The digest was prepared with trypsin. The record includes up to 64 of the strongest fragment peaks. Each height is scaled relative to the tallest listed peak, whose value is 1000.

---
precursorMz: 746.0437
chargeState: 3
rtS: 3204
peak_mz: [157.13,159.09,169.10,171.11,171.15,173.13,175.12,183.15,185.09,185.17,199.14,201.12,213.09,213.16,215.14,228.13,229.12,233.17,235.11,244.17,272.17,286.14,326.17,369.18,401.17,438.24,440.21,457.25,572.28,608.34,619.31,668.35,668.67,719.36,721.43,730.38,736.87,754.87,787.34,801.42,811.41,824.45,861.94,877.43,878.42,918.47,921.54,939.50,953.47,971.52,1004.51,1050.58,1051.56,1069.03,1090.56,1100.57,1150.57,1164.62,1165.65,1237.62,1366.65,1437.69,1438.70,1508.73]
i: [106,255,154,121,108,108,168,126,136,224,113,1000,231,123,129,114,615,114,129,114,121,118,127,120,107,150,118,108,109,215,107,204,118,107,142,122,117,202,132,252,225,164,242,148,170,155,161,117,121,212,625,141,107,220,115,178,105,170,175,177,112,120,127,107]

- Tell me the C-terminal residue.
  The residue is lysine (K).

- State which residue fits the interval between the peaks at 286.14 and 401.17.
  A gap of 115.03 fits aspartate (D), residue mass 115.03.

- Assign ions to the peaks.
  m/z 668.35: y6
m/z 824.45: y8 +GV
m/z 971.52: y9 +F
m/z 1100.57: y10 +E
m/z 1237.62: y11 +H
m/z 619.31: y11^2+
m/z 1366.65: y12 +E
m/z 1437.69: y13 +A
m/z 719.36: y13^2+
m/z 1508.73: y14 +A
m/z 754.87: y14^2+
m/z 811.41: y15^2+ +L
m/z 861.94: y16^2+ +T
m/z 918.47: y17^2+ +L
m/z 1004.51: y19^2+ +GD
m/z 1069.03: y20^2+ +E
m/z 229.12: b2 +VE
m/z 286.14: b3 +G
m/z 401.17: b4 +D
m/z 326.17: y6-NH3^2+
m/z 201.12: a2
m/z 215.14: internal LT
m/z 235.11: internal YA
m/z 1438.70: y13 iso1

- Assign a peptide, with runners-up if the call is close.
  VEGDLTLAAEHEFGVYASTVK 0.99

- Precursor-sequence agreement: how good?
  Referenced to the computed m/z of 746.0426, the error is +1.5 ppm.

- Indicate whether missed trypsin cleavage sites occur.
  Missed cleavages: none.

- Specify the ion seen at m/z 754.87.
  Identity of m/z 754.87: y14^2+ - the last 14 residues (AAEHEFGVYASTVK), charge 2+.